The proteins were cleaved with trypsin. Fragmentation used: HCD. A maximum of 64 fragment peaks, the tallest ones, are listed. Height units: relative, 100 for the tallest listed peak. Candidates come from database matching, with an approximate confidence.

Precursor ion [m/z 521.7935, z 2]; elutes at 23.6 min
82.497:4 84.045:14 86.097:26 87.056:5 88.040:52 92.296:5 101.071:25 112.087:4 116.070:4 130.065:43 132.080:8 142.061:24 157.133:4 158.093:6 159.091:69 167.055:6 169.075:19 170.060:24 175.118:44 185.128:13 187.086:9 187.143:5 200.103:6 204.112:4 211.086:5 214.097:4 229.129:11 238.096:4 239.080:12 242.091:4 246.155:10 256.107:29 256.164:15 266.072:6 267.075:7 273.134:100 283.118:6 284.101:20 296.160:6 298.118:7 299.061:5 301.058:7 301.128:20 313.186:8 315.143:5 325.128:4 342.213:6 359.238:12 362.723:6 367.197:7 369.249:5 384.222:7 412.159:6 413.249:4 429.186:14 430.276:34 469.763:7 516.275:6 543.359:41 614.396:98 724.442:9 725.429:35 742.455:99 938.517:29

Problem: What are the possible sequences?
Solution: NWQALALAR [very strong, 99%]

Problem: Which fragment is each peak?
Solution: 175.12: y1; 246.16: y2; 359.24: y3; 430.28: y4; 543.36: y5; 614.40: y6; 742.46: y7; 301.13: b2; 429.19: b3; 158.09: y1-NH3; 229.13: y2-NH3; 342.21: y3-NH3; 413.25: y4-NH3; 725.43: y7-NH3; 283.12: b2-H2O; 284.10: b2-NH3; 412.16: b3-NH3; 87.06: a1; 273.13: a2; 157.13: internal AL-CO; 185.13: internal AL; 200.10: internal QA; 256.16: internal ALA; 313.19: internal QAL; 315.14: internal WQ; 369.25: internal ALAL; 384.22: internal QALA; 84.05: Imm-Q-NH3; 86.10: Imm-L/I; 101.07: Imm-Q; 112.09: Imm-R-NH3; 159.09: Imm-W